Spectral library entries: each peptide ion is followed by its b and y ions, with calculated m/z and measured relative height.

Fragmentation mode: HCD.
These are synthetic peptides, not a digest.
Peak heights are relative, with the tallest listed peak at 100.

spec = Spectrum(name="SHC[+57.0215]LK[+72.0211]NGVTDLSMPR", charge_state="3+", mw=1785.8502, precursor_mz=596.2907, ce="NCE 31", productMz=[175.1190, 225.0982, 272.1717, 302.1678, 349.6682, 403.2122, 410.2051, 435.2003, 490.2442, 603.3283, 718.3552, 781.8869, 812.3719, 819.4029, 869.3934, 918.4713, 975.4928, 1089.5358], relInt=[19, 26, 29, 3, 3, 10, 1, 5, 57, 32, 42, 1, 4, 100, 7, 5, 4, 3], ion=["y1", "b2", "y2", "y5²⁺", "b5²⁺", "y3", "y7²⁺", "b7²⁺", "y4", "y5", "y6", "y13²⁺", "b6", "y7", "b7", "y8", "y9", "y10"])

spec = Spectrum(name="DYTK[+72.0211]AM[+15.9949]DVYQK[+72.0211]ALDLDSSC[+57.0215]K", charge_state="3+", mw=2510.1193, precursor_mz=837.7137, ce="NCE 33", productMz=[147.1128, 279.0975, 307.1435, 380.1452, 604.7950], relInt=[100, 11, 18, 19, 5], ion=["y1", "b2", "y2", "b3", "y10²⁺"])

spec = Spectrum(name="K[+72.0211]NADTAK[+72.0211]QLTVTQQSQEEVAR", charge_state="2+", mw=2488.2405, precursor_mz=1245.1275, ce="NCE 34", productMz=[175.1190, 246.1561, 315.1663, 345.2245, 386.2034, 501.2303, 673.3151, 818.4003, 946.4589, 1074.5175, 1114.5739, 1175.5651, 1274.6335, 1375.6812, 1488.7653, 1616.8239, 1816.9399], relInt=[18, 11, 31, 14, 22, 17, 11, 32, 16, 21, 9, 100, 37, 71, 48, 46, 14], ion=["y1", "y2", "b2", "y3", "b3", "b4", "b6", "y7", "y8", "y9", "b9", "y10", "y11", "y12", "y13", "y14", "y15"])

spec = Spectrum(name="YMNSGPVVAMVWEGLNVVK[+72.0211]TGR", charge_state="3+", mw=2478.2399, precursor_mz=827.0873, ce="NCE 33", productMz=[175.1190, 232.1404, 295.1111, 316.6899, 333.1881, 409.1540, 423.2456, 496.1860, 533.3042, 553.2075, 632.3726, 665.8593, 731.4410, 749.3287, 845.4839, 848.3971, 915.5007, 919.4342, 958.5680, 1015.5895, 1050.4747, 1144.6321, 1149.5431, 1330.7114, 1335.6224, 1429.7798, 1521.6865, 1560.8203, 1631.8574], relInt=[13, 13, 12, 3, 29, 5, 2, 2, 52, 4, 82, 1, 30, 10, 70, 10, 2, 18, 16, 100, 14, 47, 13, 51, 1, 9, 2, 4, 4], ion=["y1", "y2", "b2", "y5²⁺", "y3", "b3", "y7²⁺", "b4", "y4", "b5", "y5", "y11²⁺", "y6", "b7", "y7", "b8", "y16²⁺", "b9", "y8", "y9", "b10", "y10", "b11", "y11", "b12", "y12", "b14", "y13", "y14"])

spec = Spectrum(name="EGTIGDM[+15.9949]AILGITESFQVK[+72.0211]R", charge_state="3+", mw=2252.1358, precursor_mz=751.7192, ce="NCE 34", productMz=[175.1190, 187.0713, 288.1190, 375.2350, 474.3035, 602.3621, 749.4304, 791.3240, 836.4625, 904.4081, 965.5051, 1017.4921, 1066.5527, 1074.5135, 1179.6368, 1236.6583, 1349.7423], relInt=[54, 7, 8, 25, 35, 44, 52, 20, 100, 16, 40, 10, 83, 19, 9, 39, 18], ion=["y1", "b2", "b3", "y2", "y3", "y4", "y5", "b8", "y6", "b9", "y7", "b10", "y8", "b11", "y9", "y10", "y11"])

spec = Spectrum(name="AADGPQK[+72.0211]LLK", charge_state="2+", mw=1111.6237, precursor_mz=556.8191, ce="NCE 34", productMz=[143.0815, 147.1128, 258.1085, 260.1969, 315.1299, 373.2809, 399.7578, 428.2686, 485.7820, 573.3970, 701.4556, 740.3574, 798.5084, 855.5298, 970.5568, 1041.5939], relInt=[84, 88, 26, 45, 9, 25, 62, 20, 5, 45, 23, 4, 68, 100, 92, 5], ion=["b2", "y1", "b3", "y2", "b4", "y3", "y6²⁺", "y7²⁺", "y8²⁺", "y4", "y5", "b7", "y6", "y7", "y8", "y9"])

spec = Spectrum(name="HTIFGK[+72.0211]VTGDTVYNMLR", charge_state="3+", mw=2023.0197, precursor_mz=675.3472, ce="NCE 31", productMz=[175.1190, 239.1139, 288.2030, 585.2846, 696.3497, 756.4039, 795.4182, 956.5200, 1011.4928, 1068.5143, 1128.5684, 1169.5619, 1268.6304], relInt=[48, 54, 9, 22, 100, 15, 21, 29, 34, 65, 21, 49, 14], ion=["y1", "b2", "y2", "y10²⁺", "y5", "b6", "y6", "b8", "y8", "y9", "b10", "y10", "y11"])

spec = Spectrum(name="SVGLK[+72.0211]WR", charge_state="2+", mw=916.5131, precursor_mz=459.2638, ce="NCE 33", productMz=[175.1190, 187.1077, 244.1292, 337.7029, 361.1983, 561.3143, 674.3984, 731.4199], relInt=[20, 14, 6, 1, 9, 21, 7, 100], ion=["y1", "b2", "b3", "y4²⁺", "y2", "y3", "y4", "y5"])

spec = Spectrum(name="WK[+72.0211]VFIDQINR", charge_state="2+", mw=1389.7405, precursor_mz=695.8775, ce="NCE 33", productMz=[175.1190, 289.1619, 387.2027, 402.2459, 486.2711, 530.3045, 633.3395, 645.3315, 758.4155, 861.4505, 905.4839, 1004.5524, 1204.6685], relInt=[17, 4, 39, 4, 21, 22, 2, 18, 16, 2, 72, 100, 19], ion=["y1", "y2", "b2", "y3", "b3", "y4", "b4", "y5", "y6", "b6", "y7", "y8", "y9"])

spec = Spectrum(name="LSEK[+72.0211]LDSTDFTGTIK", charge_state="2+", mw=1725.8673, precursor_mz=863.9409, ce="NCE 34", productMz=[147.1128, 201.1234, 260.1969, 330.1660, 361.2445, 418.2660, 519.3137, 530.2820, 643.3661, 666.3821, 699.3616, 758.3931, 781.4091, 882.4567, 969.4888, 1084.5157, 1197.5997, 1208.5681, 1309.6158, 1397.7158, 1526.7584, 1613.7905], relInt=[18, 15, 10, 39, 19, 26, 25, 22, 3, 27, 3, 2, 14, 18, 46, 100, 72, 1, 1, 13, 3, 2], ion=["y1", "b2", "y2", "b3", "y3", "y4", "y5", "b4", "b5", "y6", "y12²⁺", "b6", "y7", "y8", "y9", "y10", "y11", "b10", "b11", "y12", "y13", "y14"])

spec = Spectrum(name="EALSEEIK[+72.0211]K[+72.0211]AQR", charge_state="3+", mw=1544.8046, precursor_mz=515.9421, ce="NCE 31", productMz=[175.1190, 187.6110, 201.0870, 287.6690, 303.1775, 314.1711, 374.2146, 387.7271, 444.2691, 508.7904, 530.2457, 574.3307, 586.8059, 622.3245, 659.2883, 686.3538, 774.4468, 887.5309, 972.4884, 1016.5735, 1232.6481], relInt=[78, 1, 12, 6, 29, 9, 63, 26, 13, 2, 6, 100, 1, 2, 10, 2, 61, 13, 7, 5, 3], ion=["y1", "y3²⁺", "b2", "y4²⁺", "y2", "b3", "y3", "y5²⁺", "y6²⁺", "y7²⁺", "b5", "y4", "b9²⁺", "b10²⁺", "b6", "b11²⁺", "y5", "y6", "b8", "y7", "y9"])

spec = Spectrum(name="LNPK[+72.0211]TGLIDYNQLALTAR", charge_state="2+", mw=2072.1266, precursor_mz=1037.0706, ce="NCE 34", productMz=[175.1190, 228.1343, 246.1561, 325.1870, 347.2037, 460.2878, 525.3031, 531.3250, 644.4090, 683.3723, 772.4676, 796.4564, 886.5105, 914.4962, 923.5071, 1049.5739, 1164.6007, 1277.6848, 1390.7689, 1447.7904, 1548.8380, 1748.9541, 1846.0068], relInt=[32, 20, 10, 3, 19, 18, 5, 22, 13, 4, 9, 5, 19, 11, 11, 66, 100, 73, 19, 74, 91, 7, 9], ion=["y1", "b2", "y2", "b3", "y3", "y4", "b4", "y5", "y6", "b6", "y7", "b7", "y8", "b16²⁺", "y16²⁺", "y9", "y10", "y11", "y12", "y13", "y14", "y15", "y16"])